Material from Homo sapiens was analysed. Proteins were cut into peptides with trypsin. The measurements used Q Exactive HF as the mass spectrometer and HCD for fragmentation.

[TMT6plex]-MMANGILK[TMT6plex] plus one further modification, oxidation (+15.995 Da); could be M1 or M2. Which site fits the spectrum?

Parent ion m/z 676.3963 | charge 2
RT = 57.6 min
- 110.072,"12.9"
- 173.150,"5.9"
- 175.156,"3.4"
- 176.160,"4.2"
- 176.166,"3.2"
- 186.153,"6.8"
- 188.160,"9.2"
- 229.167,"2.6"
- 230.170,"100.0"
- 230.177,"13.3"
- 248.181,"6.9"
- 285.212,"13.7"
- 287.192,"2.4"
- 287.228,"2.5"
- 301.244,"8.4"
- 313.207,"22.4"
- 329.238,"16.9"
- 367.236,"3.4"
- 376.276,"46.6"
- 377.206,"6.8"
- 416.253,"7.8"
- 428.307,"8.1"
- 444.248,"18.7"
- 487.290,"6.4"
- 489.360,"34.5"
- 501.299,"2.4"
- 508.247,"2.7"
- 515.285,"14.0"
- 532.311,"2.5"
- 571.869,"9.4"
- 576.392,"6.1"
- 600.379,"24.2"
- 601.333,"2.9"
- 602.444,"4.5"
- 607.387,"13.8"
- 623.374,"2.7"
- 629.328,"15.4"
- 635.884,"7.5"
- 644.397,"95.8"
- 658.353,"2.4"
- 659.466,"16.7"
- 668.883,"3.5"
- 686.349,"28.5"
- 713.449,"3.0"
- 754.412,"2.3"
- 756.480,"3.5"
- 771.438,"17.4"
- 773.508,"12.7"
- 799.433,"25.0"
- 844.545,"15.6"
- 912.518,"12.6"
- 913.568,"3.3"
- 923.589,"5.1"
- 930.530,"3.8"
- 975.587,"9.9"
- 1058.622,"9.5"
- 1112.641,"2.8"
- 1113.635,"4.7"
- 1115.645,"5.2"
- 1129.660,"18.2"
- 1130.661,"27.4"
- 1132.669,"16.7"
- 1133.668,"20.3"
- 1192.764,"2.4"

M1 carries the modification: [TMT6plex]-M[Oxidation]MANGILK[TMT6plex]. Modification at M1 explains b1 at 377.206 and y7 at 975.587; modification at M2 does not.

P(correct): 0.99
Peak annotations: 230.170 tag ion, 376.276 y1, 377.206 b1, 444.248 b2-64, 489.360 y2, 508.247 b2, 515.285 b3-64, 602.444 y3, 629.328 b4-64, 644.397 parent-64^2, 659.466 y4, 686.349 b5-64, 756.480 y5-17, 773.508 y5, 799.433 b6-64, 844.545 y6, 912.518 b7-64, 975.587 y7